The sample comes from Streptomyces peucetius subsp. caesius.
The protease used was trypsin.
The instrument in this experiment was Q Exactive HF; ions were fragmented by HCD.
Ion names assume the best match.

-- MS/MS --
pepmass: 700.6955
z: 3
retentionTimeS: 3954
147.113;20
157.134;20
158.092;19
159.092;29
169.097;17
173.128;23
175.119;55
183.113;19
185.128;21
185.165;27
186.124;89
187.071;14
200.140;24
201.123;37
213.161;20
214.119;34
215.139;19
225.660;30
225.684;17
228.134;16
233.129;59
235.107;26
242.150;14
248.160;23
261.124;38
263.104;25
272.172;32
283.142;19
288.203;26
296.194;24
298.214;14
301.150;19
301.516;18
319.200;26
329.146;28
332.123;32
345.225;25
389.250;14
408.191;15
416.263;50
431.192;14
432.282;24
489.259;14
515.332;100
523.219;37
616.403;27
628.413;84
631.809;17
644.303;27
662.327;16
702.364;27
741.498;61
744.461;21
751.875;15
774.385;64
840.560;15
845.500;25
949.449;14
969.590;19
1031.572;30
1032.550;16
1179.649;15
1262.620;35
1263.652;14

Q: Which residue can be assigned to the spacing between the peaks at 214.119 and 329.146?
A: A difference of 115.027 is observed; it matches aspartate (D), residue mass 115.027.

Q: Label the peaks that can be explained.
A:
y1 147.113
y2 248.160
y3 319.200
y4 432.282
y6 616.403
y7 744.461
y10 1031.572
b2 214.119
b3 329.146
b6-18 644.303
a2 186.124
a3 301.150
ALL internal 298.214
PYF internal 408.191
PYFD internal 523.219

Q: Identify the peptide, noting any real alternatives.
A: NVDFSVPYFDATQALLATK (99%)

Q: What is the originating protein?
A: ABC transporter substrate-binding protein (OGH68_34655, A0ABY6IIE9), residues 104 to 122.

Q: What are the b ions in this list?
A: b2 and b3.